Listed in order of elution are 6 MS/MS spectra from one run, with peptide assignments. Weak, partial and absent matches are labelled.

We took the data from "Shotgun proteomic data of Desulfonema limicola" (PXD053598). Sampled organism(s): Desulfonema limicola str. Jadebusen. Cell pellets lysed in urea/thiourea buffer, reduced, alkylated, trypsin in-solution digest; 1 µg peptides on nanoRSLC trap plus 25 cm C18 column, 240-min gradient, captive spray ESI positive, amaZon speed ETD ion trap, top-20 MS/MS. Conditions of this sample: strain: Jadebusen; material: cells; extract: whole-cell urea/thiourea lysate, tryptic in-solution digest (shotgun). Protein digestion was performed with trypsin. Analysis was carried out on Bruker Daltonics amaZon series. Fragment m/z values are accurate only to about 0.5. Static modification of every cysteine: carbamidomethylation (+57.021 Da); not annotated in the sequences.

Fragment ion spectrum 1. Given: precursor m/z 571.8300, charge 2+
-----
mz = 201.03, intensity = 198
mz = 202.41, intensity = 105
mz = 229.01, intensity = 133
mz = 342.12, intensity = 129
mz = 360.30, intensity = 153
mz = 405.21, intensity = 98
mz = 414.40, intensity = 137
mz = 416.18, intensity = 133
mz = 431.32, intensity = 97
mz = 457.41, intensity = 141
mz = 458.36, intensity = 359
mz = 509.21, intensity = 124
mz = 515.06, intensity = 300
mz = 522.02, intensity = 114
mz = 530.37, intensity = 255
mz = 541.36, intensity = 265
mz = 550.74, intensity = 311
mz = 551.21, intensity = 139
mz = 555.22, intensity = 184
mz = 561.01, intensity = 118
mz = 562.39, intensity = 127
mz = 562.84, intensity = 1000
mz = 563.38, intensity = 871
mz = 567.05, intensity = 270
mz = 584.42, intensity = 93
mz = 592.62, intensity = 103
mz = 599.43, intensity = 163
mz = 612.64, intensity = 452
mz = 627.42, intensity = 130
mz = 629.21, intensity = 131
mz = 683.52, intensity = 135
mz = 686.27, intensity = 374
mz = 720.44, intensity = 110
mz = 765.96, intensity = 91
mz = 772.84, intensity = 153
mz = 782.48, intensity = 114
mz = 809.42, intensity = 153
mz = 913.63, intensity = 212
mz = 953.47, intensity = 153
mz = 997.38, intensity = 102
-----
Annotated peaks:
b3	360.30
a4	431.32
y9²⁺	457.41
y4	458.36
y10²⁺	522.02
b5	530.37
precursor-H2O²⁺	562.39
a6	599.43
y6	612.64
b6	627.42
y7	683.52
y8	782.48
y9	913.63
Suggested sequence: VEMVAPGVIAR with an M+1 precursor (secure)
Formula: C50H88N14O14S
Theoretical neutral mass: 1140.6325 Da
Share of listed intensity explained: 29%
Order taken from the database: V8-R11

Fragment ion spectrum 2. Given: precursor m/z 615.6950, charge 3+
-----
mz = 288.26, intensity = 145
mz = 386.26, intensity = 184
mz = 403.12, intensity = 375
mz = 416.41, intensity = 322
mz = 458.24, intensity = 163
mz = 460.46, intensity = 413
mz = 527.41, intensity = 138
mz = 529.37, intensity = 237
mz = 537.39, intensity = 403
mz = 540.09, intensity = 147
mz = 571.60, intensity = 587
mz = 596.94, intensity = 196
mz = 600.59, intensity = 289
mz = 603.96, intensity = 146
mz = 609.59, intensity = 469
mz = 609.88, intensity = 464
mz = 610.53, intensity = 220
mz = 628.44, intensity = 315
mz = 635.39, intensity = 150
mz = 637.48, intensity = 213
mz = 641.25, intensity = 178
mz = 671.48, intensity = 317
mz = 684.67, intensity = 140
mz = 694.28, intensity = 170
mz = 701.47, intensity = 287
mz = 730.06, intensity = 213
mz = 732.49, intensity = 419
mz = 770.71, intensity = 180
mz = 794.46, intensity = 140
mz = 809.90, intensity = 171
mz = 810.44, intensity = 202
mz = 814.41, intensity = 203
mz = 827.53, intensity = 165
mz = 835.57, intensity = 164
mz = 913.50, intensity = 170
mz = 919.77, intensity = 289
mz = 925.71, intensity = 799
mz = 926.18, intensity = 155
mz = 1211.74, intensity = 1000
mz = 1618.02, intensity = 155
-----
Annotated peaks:
y2	288.26
y4	458.24
b8²⁺	460.46
y10²⁺	527.41
b10²⁺	537.39
y15³⁺	540.09
y5	571.60
precursor-H2O³⁺	609.59
b12-H2O²⁺	628.44
b12²⁺	637.48
y6	684.67
b13²⁺	694.28
y15²⁺	809.90
b16²⁺	835.57
b8	919.77
y9	925.71
y15	1618.02
Suggested sequence: IIIEHQGQPGSIIAVLR with an M+1 precursor (probable); else IIIEHQ[Deamidated]GQPGSIIAVLR (outside chance)
Formula: C83H142N24O23
Theoretical neutral mass: 1843.0680 Da
Share of listed intensity explained: 44%
Order taken from the database: I3-G7, P9-G10, A14-V15

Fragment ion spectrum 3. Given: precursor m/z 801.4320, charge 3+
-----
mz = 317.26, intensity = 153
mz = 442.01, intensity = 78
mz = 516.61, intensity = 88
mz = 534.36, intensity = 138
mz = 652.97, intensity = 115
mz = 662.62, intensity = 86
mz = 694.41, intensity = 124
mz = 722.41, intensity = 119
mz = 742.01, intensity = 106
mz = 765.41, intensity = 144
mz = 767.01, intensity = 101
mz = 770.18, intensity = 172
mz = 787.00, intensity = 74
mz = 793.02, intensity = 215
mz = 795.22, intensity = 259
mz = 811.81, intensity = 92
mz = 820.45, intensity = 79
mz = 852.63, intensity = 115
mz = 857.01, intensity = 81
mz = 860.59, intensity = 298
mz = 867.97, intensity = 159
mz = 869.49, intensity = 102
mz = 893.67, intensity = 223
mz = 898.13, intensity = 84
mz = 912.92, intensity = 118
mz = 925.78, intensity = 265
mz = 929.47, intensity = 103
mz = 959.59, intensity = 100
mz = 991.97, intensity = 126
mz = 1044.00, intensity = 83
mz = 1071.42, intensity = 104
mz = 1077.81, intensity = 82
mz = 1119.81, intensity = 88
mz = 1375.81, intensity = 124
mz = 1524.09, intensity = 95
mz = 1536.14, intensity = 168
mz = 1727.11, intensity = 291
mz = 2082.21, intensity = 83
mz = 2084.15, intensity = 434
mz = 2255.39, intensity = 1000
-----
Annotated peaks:
y3	317.26
y15²⁺	765.41
precursor-H2O³⁺	795.22
b16-H2O²⁺	811.81
b16²⁺	820.45
y17²⁺	857.01
y8	860.59
y9	959.59
b21²⁺	1071.42
b17	1727.11
b20	2084.15
y22-NH3	2255.39
Suggested sequence: KAMLEDIAILTGGQVVSEDIGIK with an M+2 precursor (favoured); else KAMLEDIAILTGGQ[Deamidated]VVSEDIGIK with an M+1 precursor (outside chance)

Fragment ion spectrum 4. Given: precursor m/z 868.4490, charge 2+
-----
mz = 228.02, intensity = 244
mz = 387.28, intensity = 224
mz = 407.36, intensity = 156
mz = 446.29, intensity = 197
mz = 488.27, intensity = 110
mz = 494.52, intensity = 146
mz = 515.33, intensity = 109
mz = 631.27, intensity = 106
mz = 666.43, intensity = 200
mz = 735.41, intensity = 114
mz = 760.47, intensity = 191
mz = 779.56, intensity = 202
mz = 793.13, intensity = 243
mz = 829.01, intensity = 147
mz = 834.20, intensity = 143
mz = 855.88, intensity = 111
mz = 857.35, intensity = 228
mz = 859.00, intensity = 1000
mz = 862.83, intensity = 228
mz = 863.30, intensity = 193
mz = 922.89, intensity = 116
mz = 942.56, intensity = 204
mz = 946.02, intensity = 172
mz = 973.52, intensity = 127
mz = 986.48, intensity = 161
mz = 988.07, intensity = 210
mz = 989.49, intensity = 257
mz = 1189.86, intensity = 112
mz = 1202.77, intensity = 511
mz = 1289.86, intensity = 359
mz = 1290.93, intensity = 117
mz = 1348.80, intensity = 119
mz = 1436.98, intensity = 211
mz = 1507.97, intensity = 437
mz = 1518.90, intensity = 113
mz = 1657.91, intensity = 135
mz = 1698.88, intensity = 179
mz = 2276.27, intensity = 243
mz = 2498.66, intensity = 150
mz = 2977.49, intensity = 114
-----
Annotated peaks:
b2	228.02
y3	407.36
b4	446.29
y4	494.52
b5-H2O	515.33
y6	666.43
y7	779.56
precursor-H2O²⁺	859.00
y8	942.56
y10	1202.77
y11	1289.86
y11 13C	1290.93
y12	1436.98
y13	1507.97
Suggested sequence: VQAFSPYYLATSFLK with an M+1 precursor (secure)
Formula: C85H123N17O22
Theoretical neutral mass: 1733.9029 Da
Share of listed intensity explained: 49%
Order taken from the database: V1-Q2, P6-Y7, A10-T11, F13-K15

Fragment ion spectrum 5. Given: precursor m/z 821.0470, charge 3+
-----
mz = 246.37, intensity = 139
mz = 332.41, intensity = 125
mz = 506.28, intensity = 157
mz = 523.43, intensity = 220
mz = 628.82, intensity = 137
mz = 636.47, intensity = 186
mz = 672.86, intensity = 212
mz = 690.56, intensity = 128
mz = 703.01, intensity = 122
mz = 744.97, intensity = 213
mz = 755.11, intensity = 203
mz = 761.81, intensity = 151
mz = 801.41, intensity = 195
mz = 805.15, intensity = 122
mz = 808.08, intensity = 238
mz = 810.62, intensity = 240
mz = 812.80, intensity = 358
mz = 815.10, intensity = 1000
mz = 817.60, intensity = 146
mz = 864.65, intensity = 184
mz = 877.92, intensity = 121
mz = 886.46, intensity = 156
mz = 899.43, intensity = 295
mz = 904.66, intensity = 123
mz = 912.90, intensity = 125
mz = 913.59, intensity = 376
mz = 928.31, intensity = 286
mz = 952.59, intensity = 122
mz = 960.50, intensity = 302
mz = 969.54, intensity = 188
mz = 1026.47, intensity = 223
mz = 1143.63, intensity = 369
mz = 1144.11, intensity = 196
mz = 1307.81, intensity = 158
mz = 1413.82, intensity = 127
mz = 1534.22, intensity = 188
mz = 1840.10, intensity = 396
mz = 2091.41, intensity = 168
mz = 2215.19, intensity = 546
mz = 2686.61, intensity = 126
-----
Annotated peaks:
y2	246.37
y4-NH3	506.28
y4	523.43
b13-H2O²⁺ or y11²⁺	628.82
y5	636.47
y6-NH3	690.56
b15²⁺	755.11
y15-H2O²⁺	808.08
b8-H2O	810.62
precursor-H2O³⁺	815.10
y16-H2O²⁺	864.65
b18²⁺	912.90
y8	952.59
b19-H2O²⁺	960.50
b19²⁺	969.54
b20²⁺	1026.47
b22²⁺	1143.63
b21	2215.19
Suggested sequence: LDVGMQALGCASASFMNALNYAR with an M+1 precursor (uncertain); else LDVGMQ[Deamidated]ALGCASASFMNALNYAR (outside chance)

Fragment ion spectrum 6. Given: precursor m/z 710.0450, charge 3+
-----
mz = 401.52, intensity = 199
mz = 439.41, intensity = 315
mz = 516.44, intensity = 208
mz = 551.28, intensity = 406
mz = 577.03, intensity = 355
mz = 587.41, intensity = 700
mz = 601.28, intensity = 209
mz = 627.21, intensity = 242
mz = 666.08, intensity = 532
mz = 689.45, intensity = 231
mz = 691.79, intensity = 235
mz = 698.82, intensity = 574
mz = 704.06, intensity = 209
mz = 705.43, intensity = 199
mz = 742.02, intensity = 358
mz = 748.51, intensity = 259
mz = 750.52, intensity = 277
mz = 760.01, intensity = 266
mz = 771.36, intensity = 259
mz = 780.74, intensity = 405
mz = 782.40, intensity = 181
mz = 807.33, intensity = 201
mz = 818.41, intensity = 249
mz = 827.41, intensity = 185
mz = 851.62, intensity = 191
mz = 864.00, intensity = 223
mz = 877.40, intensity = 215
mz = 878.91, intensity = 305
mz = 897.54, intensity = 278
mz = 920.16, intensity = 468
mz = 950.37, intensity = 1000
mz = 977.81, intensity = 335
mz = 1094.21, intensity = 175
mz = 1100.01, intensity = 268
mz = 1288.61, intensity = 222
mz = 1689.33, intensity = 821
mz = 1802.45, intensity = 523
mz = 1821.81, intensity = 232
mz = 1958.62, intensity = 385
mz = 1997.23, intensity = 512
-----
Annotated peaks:
y3	401.52
b4	439.41
y4	516.44
b10²⁺	551.28
y5	587.41
b12²⁺	689.45
precursor-H2O³⁺	704.06
y6	750.52
b13²⁺	771.36
b7	780.74
b15²⁺	864.00
y7	897.54
y16²⁺	950.37
y14	1689.33
Suggested sequence: MPPIPMIHAIEFYADLIR with an M+1 precursor (secure)
Formula: C100H155N23O24S2
Theoretical neutral mass: 2126.1057 Da
Share of listed intensity explained: 41%
Order taken from the database: M1-P2, P3-I4, P5-I7, H8-I10, L16-R18